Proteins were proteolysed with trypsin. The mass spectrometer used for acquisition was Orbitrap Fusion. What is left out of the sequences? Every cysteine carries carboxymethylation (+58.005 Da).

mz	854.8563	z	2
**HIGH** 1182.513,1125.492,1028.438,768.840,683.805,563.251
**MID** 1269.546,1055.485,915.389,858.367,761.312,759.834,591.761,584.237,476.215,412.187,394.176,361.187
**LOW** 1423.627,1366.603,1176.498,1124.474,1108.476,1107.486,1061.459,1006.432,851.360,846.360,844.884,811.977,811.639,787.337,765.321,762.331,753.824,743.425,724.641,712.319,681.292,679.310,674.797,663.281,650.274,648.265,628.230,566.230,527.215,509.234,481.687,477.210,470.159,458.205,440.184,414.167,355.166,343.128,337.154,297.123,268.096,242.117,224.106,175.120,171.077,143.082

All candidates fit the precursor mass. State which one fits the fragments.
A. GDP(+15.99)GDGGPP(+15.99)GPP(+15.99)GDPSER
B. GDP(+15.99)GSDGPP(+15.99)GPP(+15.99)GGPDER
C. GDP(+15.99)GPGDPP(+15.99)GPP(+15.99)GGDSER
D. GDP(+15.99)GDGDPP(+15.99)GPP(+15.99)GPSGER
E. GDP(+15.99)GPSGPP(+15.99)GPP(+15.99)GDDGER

Answer: E
Number of matched b and y ions: 7 for A, 8 for B, 10 for C, 8 for D and 25 for E.

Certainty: strong
Peak labels:
143.082 int. P(+15.99)G-CO
171.077 int. P(+15.99)G
175.120 y1
224.106 int. GPS-H2O
242.117 int. GPS
268.096 b3-H2O
343.128 b4
355.166 int. P(+15.99)GPS
361.187 y3
412.187 a5
440.184 b5
458.205 y4-H2O
476.215 y4
527.215 b6
563.251 y11^2
566.230 b7-H2O
584.237 b7
591.761 y12^2
648.265 y6
663.281 b8-H2O
674.797 y14-H2O^2
681.292 b8
683.805 y14^2
712.319 y15^2
759.834 y16-H2O^2
761.312 y7
768.840 y16^2
851.360 b10
858.367 y8
915.389 y9
1028.438 y10
1061.459 b12
1107.486 y11-H2O
1125.492 y11
1182.513 y12
1269.546 y13
1366.603 y14
1423.627 y15